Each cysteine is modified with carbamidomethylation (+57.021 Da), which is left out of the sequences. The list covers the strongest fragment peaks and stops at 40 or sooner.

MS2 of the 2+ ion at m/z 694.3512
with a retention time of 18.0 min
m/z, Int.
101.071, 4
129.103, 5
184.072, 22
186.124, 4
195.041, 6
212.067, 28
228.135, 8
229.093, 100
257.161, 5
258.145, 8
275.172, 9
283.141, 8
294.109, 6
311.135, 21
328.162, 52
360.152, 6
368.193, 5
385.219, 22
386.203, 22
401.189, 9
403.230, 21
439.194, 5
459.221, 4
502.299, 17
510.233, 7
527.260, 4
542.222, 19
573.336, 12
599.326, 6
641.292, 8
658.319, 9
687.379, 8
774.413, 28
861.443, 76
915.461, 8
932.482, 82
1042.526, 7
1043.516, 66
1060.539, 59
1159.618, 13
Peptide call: NNVQASSNAVQQK
Reliability: firm
Not ruled out: none found
Molecular formula: C55H94N20O22
Monoisotopic mass: 1386.6852 Da
Precursor error: +1.9 ppm
Bonds covered: 10 of 12
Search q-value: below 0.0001
Protein: Leucine-rich repeat domain-containing protein (FUT82_12965, A0A0B7GU73)
Residues: 41-53
Measured neutral mass: 1386.688 Da
Explained peaks: [(101.07, "Q immonium"), (129.10, "y1-H2O"), (212.07, "b2-NH3"), (228.14, "int. VQ"), (229.09, "b2"), (257.16, "y2-H2O"), (258.15, "y2-NH3"), (275.17, "y2"), (311.14, "b3-NH3"), (328.16, "b3"), (360.15, "int. ASSN"), (385.22, "y3-H2O"), (386.20, "y3-NH3"), (403.23, "y3"), (439.19, "b4-NH3"), (502.30, "y4"), (510.23, "b5-NH3"), (527.26, "b5"), (573.34, "y5"), (687.38, "y6"), (774.41, "y7"), (861.44, "y8"), (915.46, "y9-NH3"), (932.48, "y9"), (1042.53, "y10-H2O"), (1043.52, "y10-NH3"), (1060.54, "y10"), (1159.62, "y11")]

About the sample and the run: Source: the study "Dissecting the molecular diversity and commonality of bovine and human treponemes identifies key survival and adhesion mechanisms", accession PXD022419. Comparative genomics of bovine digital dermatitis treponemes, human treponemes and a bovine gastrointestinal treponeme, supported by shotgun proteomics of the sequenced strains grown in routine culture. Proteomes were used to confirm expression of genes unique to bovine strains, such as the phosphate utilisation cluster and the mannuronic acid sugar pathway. Sample conditions: organism: Treponema phagedenis; material: cell pellet. Enzymatic digestion was performed using trypsin. The peptides were measured on Q Exactive.